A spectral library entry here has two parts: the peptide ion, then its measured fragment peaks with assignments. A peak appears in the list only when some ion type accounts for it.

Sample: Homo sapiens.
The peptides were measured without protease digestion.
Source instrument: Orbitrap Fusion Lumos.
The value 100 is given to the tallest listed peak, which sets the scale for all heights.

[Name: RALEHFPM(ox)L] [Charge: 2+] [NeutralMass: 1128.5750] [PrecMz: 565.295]
n,m/e,rel. int. [%],annotation
1,120.08,8,imm F
2,245.09,15,PM(ox) internal
3,279.14,7,y2
4,312.19,15,y3-CH4SO
5,358.18,1,y3-H2O
6,376.19,58,y3
7,377.70,18,b6^2+
8,459.26,1,y4-CH4SO
9,470.27,9,b4
10,523.26,2,y4
11,579.33,2,a5
12,607.33,51,b5
13,726.40,56,a6
14,737.37,2,b6-NH3
15,754.40,100,b6
16,851.45,11,b7
17,934.48,7,b8-CH4SO
18,998.48,36,b8
19,1129.58,63,prec
//
Certainty: 99%

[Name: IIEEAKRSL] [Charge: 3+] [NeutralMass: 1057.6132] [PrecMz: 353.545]
n,m/e,rel. int. [%],annotation
1,102.05,3,imm E
2,132.10,2,y1
3,199.18,13,a2
4,215.14,23,IE-CO internal
5,227.17,2,b2
6,231.10,13,EE-CO internal
7,241.08,8,EE-H2O internal
8,243.13,19,IE internal
9,259.09,3,EE internal
10,287.69,13,y5^2+
11,358.21,2,y3-NH3
12,375.23,13,y3
13,473.27,7,y8^2+
14,486.30,2,y4-NH3
15,503.33,15,y4
16,574.37,58,y5
17,685.40,25,y6-H2O
18,686.39,3,y6-NH3
19,703.41,82,y6
20,814.44,66,y7-H2O
21,832.45,100,y7
//
Certainty: 99%

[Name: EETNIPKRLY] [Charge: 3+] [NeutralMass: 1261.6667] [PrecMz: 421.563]
n,m/e,rel. int. [%],annotation
1,136.08,2,imm Y
2,182.08,1,y1
3,200.14,6,NI-CO internal
4,216.10,17,TN internal
5,228.13,1,NI internal
6,231.10,2,a2
7,241.08,6,b2-H2O
8,329.18,1,TNI internal
9,342.13,1,b3-H2O
10,382.26,1,PKR internal
11,451.27,3,y3
12,579.36,6,y4
13,659.39,2,y5-NH3
14,676.41,100,y5
15,789.50,15,y6
16,886.51,4,y7-NH3
17,903.54,10,y7
18,987.56,5,y8-NH3
19,1004.59,30,y8
20,1115.62,9,y9-H2O
21,1133.63,5,y9
//
Certainty: 99%

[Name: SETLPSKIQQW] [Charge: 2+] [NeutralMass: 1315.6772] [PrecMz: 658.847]
n,m/e,rel. int. [%],annotation
1,159.09,2,imm W
2,187.14,4,TL-CO internal
3,189.09,6,a2
4,205.10,6,y1
5,215.14,3,TL internal
6,217.08,15,b2
7,300.12,23,b3-H2O
8,313.19,4,PSK internal
9,315.14,5,y2-H2O
10,316.13,4,y2-NH3
11,318.13,26,b3
12,333.16,3,y2
13,403.22,2,a4
14,413.20,11,b4-H2O
15,426.27,3,LPSK internal
16,431.21,2,b4
17,443.20,2,y3-H2O
18,444.18,2,y3-NH3
19,461.21,2,y3
20,554.33,6,PSKIQ internal
21,682.39,14,PSKIQQ internal
22,702.39,2,y5
23,789.42,4,y6
24,838.47,1,b8-H2O
25,856.48,3,b8
26,868.47,2,y7-H2O
27,869.45,15,y7-NH3
28,886.48,100,y7
29,967.50,1,b9-NH3
30,984.53,8,b9
31,999.56,8,y8
32,1094.57,1,b10-H2O
33,1100.61,7,y9
34,1112.59,5,b10
//
Certainty: 99%